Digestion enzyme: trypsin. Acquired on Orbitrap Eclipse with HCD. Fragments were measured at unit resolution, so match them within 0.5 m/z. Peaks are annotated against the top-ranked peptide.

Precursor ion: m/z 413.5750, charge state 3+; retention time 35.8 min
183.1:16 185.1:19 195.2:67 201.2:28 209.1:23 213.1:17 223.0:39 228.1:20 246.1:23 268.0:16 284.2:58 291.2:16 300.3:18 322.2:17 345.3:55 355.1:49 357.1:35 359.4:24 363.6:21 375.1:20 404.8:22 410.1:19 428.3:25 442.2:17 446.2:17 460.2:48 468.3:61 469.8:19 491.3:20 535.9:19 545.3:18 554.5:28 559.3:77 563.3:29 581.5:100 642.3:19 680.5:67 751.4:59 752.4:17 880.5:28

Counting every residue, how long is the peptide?
Peptide length = 12 residues.

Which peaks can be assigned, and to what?
284.2 is y2 +HK | 355.1 is y3 +A | 468.3 is y4 +I | 581.5 is y5 +L | 291.2 is y5++ | 680.5 is y6 +V | 751.4 is y7 +A | 880.5 is y8 +E | 491.3 is y9++ +T | 201.2 is b2 +LS | 359.4 is b4 +GT | 559.3 is b6 +EA | 554.5 is y11-H2O++ | 183.1 is b2-H2O | 563.3 is y11++ or y5-H2O | 752.4 is y7 isotope

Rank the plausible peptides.
LSGTEAVLIAHK
How sure: near certain, 99%